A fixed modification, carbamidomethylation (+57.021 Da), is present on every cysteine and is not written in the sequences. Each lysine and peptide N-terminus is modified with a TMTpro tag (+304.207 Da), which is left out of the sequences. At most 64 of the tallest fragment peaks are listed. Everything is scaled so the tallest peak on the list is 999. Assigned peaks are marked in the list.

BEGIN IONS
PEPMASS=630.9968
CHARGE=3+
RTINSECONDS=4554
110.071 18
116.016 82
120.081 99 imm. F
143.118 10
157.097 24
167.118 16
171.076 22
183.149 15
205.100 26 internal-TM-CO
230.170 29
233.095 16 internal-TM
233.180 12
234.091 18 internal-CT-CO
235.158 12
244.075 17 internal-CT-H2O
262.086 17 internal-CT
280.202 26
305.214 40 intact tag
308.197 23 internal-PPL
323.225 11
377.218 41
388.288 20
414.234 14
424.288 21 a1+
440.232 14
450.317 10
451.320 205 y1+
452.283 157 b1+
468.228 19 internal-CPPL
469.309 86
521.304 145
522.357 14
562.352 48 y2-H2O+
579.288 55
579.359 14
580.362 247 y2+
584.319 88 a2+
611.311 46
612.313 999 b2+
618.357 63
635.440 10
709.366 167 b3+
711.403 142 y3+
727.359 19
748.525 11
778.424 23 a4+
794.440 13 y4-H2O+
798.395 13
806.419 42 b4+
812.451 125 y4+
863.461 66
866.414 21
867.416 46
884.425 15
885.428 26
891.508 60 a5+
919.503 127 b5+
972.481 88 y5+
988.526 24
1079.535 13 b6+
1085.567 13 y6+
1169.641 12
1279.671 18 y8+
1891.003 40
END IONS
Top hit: FCPPLCTMEK
Confidence: 99%
PTMs: only the fixed ones
Chemical formula: C71[13C]14H137N15[15N]4O22S3
Calculated monoisotopic mass: 1889.9699 Da
Mass error: -0.7 ppm
Share of listed intensity explained: 72%
Bond coverage: 9 of 9
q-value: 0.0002
Neutral mass: 1889.969 Da

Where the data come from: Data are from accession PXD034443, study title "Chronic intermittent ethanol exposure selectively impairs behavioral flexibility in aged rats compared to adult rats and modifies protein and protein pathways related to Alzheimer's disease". Material from Rattus norvegicus was analysed. Sample details: material: hippocampus; time: young adult (8 weeks old at start); tmt mix: ethanol gavage and water gavage rats; fraction: 12. Digestion: trypsin. Note that the instrument was Q Exactive HF.